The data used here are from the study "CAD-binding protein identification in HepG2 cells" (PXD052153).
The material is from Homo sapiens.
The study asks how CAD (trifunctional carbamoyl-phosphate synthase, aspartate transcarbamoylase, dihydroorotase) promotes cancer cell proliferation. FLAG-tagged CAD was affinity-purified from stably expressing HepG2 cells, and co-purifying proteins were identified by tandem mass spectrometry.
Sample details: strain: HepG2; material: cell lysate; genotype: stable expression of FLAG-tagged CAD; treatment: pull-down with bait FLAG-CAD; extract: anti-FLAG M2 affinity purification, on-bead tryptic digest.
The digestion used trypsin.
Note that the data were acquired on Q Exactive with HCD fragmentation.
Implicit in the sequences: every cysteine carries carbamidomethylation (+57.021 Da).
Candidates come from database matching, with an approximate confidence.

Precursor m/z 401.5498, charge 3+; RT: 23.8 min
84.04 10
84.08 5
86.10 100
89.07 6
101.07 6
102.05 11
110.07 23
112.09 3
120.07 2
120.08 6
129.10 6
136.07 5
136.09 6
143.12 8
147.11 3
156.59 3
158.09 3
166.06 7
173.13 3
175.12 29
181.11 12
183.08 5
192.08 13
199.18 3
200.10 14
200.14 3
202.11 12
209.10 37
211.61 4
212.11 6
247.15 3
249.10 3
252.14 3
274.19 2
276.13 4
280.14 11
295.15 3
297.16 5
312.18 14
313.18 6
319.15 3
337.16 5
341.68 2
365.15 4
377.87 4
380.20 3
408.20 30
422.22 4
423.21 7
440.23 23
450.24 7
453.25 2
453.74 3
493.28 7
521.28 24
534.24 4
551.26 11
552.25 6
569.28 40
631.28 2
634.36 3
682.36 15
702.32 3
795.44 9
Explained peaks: 175.12: y1 +R | 312.18: y2 +H | 156.59: y2^2+ | 440.23: y3 +Q | 569.28: y4 +E | 682.36: y5 +L | 341.68: y5^2+ | 795.44: y6 +L | 377.87: y9^3+ +HAQ | 209.10: b2 +AH | 280.14: b3 +A | 408.20: b4 +Q | 521.28: b5 +L | 634.36: b6 +L | 158.09: y1-17 | 295.15: y2-17 | 422.22: y3-18 | 423.21: y3-17 | 212.11: y3-17^2+ | 551.26: y4-18 | 552.25: y4-17 | 276.13: y4-18^2+ | 453.25: y7-18^2+ | 453.74: y7-17^2+ | 181.11: a2 | 252.14: a3 | 380.20: a4 | 493.28: a5 | 200.10: internal-AQ | 313.18: internal-AQL | 337.16: internal-HAQ | 450.24: internal-HAQL | 84.04: imm. E-18 | 86.10: imm. L/I | 101.07: imm. Q | 102.05: imm. E | 110.07: imm. H | 112.09: imm. R-17
Sequence: AHAQLLEQHR
Posterior probability: 99%
Competing matches: none found
Mods: none
Elemental formula: C51H83N19O15
Monoisotopic mass: 1201.6316 Da
Precursor error: -3.3 ppm
Matched intensity: 80%
Bond coverage: 9 of 9
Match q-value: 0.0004
Protein match: Multifunctional protein CAD (CAD, P27708)
Observed mass: 1201.628 Da
Termini: one end was not made by the enzyme
Residues whose order the peaks leave open: none